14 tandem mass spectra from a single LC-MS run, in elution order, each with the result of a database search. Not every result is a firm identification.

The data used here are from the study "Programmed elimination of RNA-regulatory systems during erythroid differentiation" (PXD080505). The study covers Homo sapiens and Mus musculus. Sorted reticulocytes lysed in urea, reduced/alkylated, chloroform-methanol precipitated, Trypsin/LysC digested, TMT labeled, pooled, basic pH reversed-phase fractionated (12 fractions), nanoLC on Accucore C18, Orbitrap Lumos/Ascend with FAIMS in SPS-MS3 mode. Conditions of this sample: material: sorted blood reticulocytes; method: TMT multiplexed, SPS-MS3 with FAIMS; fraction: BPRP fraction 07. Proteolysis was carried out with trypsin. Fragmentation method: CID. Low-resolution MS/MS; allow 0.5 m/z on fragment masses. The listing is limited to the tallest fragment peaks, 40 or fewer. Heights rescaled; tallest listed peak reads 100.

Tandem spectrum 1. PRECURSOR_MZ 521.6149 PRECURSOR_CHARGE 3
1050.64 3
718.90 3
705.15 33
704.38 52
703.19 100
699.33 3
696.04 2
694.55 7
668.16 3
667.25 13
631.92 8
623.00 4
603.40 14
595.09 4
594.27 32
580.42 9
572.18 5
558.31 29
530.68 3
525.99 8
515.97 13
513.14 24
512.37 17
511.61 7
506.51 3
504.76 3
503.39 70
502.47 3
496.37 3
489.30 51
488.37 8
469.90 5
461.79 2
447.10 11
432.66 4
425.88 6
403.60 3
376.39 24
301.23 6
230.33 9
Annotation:
mz,ion
376.39,y1
513.14,y2
631.92,y9++
301.23,b1
580.42,b3
425.88,b6++
1050.64,b8
525.99,b8++
594.27,b9++
496.37,y2-NH3
623.00,y9-H2O++
515.97,p-H2O+++
Putative peptide: (tmt)-AQEAAQAEHK(tmt) and a sodium ion in place of a proton (+21.982 Da), position not fixed by the fragments (0.40)
Precursor neutral mass: 1561.823 Da

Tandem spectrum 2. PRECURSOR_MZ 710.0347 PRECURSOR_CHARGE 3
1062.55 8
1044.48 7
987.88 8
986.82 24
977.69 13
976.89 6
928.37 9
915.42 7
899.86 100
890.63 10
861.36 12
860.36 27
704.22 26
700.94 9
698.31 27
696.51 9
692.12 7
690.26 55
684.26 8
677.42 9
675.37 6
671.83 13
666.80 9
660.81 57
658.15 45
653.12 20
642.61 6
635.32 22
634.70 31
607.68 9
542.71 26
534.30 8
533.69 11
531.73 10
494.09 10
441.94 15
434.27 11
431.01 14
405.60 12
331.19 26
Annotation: nothing assigned
Putative peptide: unidentified
Precursor neutral mass: 2127.082 Da

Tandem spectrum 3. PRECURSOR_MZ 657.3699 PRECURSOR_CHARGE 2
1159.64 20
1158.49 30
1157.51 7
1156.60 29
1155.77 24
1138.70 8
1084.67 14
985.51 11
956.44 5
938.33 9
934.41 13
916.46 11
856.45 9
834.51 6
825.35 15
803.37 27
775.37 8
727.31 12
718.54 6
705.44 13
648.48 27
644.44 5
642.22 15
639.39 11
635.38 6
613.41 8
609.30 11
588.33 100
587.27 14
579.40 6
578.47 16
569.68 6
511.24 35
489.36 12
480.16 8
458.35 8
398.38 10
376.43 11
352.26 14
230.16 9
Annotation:
mz,ion
376.43,y1
489.36,y2
727.31,y4
856.45,y5
985.51,y6
458.35,b2
587.27,b3
825.35,b5
938.33,b6
648.48,p-H2O++
Putative peptide: (tmt)-VEESELK(tmt) plus a sodium ion in place of a proton (+21.982 Da), site not determined (0.90)
Precursor neutral mass: 1312.725 Da

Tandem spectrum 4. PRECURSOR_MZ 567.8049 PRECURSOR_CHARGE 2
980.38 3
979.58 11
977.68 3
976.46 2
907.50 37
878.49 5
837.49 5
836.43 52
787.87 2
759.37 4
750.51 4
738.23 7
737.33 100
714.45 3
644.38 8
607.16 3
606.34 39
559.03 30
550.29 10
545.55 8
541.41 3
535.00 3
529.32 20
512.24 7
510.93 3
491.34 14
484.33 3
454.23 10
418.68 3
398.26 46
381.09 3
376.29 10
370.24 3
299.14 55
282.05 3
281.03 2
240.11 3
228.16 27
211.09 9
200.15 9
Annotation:
mz,ion
376.29,y1
491.34,y2
606.34,y3
737.33,y4
836.43,y5
418.68,y5++
907.50,y6
454.23,y6++
510.93,y7++
228.16,b2
299.14,b3
398.26,b4
529.32,b5
644.38,b6
759.37,b7
211.09,b2-NH3
282.05,b3-NH3
512.24,b5-NH3
200.15,a2
370.24,a4
559.03,p-H2O++
607.16,y3 isotope
738.23,y4 isotope
837.49,y5 isotope
Putative peptide: NLAVMDDK(tmt) (0.99)
Precursor mass error: -0.1 ppm
Cleavages seen: 7 of 7
Precursor neutral mass: 1133.595 Da

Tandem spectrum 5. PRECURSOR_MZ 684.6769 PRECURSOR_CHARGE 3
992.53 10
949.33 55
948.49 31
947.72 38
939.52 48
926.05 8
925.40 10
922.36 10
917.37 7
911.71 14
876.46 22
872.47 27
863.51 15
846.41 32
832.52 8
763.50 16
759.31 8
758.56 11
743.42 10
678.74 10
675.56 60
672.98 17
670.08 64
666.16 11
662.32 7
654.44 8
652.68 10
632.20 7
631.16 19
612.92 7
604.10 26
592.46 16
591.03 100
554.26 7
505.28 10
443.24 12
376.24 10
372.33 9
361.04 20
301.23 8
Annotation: nothing assigned
Putative peptide: no confident match
Precursor neutral mass: 2051.009 Da

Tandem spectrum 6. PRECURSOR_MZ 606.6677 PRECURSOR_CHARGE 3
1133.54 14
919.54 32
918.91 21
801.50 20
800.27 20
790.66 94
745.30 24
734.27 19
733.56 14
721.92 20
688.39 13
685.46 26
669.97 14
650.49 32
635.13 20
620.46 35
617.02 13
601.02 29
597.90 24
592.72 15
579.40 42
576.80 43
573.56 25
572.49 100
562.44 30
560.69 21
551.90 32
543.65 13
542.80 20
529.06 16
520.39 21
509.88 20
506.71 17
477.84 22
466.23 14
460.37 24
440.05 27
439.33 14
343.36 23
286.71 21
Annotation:
mz,ion
572.49,y3
286.71,y3++
685.46,y4
343.36,y4++
733.56,b5
790.66,b6
919.54,b7
509.88,b8++
1133.54,b9
620.46,y10-H2O++
460.37,b2 or b7++
573.56,y3 isotope
Putative peptide: (tmt)-ETTGDGEVDLLT(-h2o)K(tmt) (0.90)
Precursor mass error: -0.6 ppm
Cleavages seen: 6 of 12
Precursor neutral mass: 1816.981 Da

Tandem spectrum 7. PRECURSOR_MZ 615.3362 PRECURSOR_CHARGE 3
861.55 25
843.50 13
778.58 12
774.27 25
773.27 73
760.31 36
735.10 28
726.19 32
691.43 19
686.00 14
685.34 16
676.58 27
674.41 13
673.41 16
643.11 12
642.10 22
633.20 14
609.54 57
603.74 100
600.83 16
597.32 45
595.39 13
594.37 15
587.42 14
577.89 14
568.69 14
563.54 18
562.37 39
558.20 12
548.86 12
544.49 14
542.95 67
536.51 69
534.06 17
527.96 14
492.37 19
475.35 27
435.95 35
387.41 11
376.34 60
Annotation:
mz,ion
376.34,y1
475.35,y2
562.37,y3
691.43,y4
778.58,y5
861.55,y6
536.51,y8++
773.27,b4
492.37,b6++
534.06,b7++
642.10,b9++
685.34,b10++
735.10,b11++
673.41,y4-H2O
609.54,p-H2O+++
563.54,y3 isotope
774.27,b4 isotope
Putative peptide: (tmt)-WDQNPLT(-h2o)SESVK(tmt) (0.40) / (tmt)-WDQNPLTS(-h2o)ESVK(tmt) (0.40) / (tmt)-WDQNPLTSE(-h2o)SVK(tmt) (0.05)
Localization is not certain.
Precursor neutral mass: 1842.987 Da

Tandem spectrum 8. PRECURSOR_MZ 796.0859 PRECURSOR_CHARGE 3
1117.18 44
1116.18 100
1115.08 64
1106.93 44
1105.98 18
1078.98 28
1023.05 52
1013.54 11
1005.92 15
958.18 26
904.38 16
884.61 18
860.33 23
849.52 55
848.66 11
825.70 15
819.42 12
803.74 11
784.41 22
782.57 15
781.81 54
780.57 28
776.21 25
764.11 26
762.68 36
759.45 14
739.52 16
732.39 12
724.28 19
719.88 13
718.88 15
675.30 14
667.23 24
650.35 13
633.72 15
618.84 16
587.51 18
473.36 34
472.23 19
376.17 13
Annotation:
mz,ion
376.17,y1
667.23,y3
780.57,y4
764.11,y10++
884.61,y12++
958.18,y13++
472.23,b2
732.39,b4
675.30,b9++
739.52,b10++
803.74,b11++
1005.92,b14++
650.35,y3-NH3
1013.54,y14-H2O++
860.33,b5 or b12++
Putative peptide: (tmt)-IEFLQSHENQEIYQK(tmt) with a sodium ion in place of a proton (+21.982 Da) (unlocalised) (0.90)
Precursor neutral mass: 2385.236 Da

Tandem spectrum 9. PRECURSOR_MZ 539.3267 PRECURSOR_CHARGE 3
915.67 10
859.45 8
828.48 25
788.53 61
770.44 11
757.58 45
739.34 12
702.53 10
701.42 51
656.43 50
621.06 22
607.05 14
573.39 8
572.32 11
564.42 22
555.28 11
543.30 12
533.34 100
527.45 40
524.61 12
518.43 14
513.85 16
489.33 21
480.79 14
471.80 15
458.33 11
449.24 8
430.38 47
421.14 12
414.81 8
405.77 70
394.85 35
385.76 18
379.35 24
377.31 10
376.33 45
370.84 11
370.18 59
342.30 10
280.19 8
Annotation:
mz,ion
376.33,y1
489.33,y2
701.42,y4
788.53,y5
394.85,y5++
859.45,y6
430.38,y6++
480.79,y7++
543.30,b3
656.43,b4
757.58,b5
379.35,b5++
828.48,b6
414.81,b6++
915.67,b7
458.33,b7++
513.85,b8++
564.42,b9++
621.06,b10++
770.44,y5-H2O
385.76,y5-H2O++
471.80,y7-H2O++
370.18,b5-H2O++
405.77,b6-H2O++
533.34,p-H2O+++
377.31,y1 isotope
702.53,y4 isotope
Putative peptide: (tmt)-EALITASE(-h2o)TLK(tmt) (0.45) / (tmt)-EALITASET(-h2o)LK(tmt) (0.30) / (tmt)-EALITAS(-h2o)ETLK(tmt) (0.10)
Localization is not certain.
Precursor neutral mass: 1614.958 Da

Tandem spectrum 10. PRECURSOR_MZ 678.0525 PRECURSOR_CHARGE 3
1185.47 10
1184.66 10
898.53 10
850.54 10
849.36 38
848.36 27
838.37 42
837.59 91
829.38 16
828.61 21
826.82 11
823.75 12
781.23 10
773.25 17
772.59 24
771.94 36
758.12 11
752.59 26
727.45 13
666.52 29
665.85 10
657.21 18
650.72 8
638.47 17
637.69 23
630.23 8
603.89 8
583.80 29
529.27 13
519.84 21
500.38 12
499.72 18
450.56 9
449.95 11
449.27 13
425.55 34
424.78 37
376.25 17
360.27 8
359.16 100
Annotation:
mz,ion
376.25,y1
848.36,y5
424.78,y5++
603.89,y9++
727.45,b5
449.27,b7++
499.72,b8++
1184.66,b10
359.16,y1-NH3
583.80,b10-H2O++
360.27,y1-NH3 isotope
Putative peptide: (tmt)-GDILVVATGQ(deam)PEM(ox)VK(tmt) (0.35)
Precursor neutral mass: 2031.136 Da

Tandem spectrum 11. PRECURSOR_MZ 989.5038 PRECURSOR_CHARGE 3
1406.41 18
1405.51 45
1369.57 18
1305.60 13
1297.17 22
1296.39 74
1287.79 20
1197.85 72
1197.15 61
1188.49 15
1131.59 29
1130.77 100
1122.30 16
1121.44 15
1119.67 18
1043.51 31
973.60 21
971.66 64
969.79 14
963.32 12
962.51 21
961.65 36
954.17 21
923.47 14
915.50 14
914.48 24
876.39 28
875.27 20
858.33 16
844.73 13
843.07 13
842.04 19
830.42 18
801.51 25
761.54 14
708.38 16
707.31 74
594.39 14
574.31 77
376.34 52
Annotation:
mz,ion
376.34,y1
707.31,y4
842.04,y13++
1197.15,y20++
574.31,b3
801.51,b6
914.48,b7
1043.51,b8
1130.77,b19++
1296.39,b22++
708.38,y4 isotope
915.50,b7 isotope
Putative peptide: (tmt)-TQDGVALEIQPLNSQEGLDSEDK(tmt) and a sodium ion in place of a proton (+21.982 Da), position not fixed by the fragments (0.40)
Precursor neutral mass: 2965.490 Da

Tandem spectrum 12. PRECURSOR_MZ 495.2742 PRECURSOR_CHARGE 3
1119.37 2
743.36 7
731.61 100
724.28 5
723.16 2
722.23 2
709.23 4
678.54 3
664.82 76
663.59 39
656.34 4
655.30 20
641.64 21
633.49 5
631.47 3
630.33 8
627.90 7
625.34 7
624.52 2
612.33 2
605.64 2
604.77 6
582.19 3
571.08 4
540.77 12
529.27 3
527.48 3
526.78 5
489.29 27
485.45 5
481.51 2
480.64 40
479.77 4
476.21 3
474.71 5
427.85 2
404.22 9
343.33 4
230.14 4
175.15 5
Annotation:
mz,ion
175.15,y1
404.22,y3
427.85,y7++
343.33,b1
529.27,b2
630.33,b3
743.36,b4
540.77,b7++
604.77,b8++
655.30,b9++
724.28,y6-NH3
612.33,b3-H2O
489.29,p-H2O+++
631.47,b3 isotope
Putative peptide: (tmt)-LWTLVSEQTR with a sodium ion in place of a proton (+21.982 Da) (unlocalised) (0.40)
Precursor neutral mass: 1482.801 Da

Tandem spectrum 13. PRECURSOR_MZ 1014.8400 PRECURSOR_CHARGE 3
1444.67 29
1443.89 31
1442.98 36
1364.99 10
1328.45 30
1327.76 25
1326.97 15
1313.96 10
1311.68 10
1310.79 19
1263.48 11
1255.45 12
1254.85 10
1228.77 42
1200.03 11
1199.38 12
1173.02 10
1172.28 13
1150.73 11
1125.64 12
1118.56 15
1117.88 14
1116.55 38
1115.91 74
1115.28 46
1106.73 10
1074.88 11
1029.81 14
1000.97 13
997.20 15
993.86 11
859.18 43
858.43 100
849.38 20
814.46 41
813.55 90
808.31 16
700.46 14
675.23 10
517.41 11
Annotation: nothing assigned
Putative peptide: unknown
Precursor neutral mass: 3041.498 Da

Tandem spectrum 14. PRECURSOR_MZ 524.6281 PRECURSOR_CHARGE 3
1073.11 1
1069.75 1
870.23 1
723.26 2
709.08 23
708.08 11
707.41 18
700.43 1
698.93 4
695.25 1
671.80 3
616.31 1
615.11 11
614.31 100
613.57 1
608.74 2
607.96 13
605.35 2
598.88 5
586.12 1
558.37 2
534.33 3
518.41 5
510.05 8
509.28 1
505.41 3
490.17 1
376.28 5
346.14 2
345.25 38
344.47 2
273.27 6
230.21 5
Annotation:
mz,ion
376.28,y1
505.41,y2
614.31,y8++
345.25,b1
534.33,b7++
598.88,b8++
Putative peptide: (tmt)-DPLTLFEEK(tmt) plus a sodium ion in place of a proton (+21.982 Da), site not determined (0.90)
Precursor neutral mass: 1570.862 Da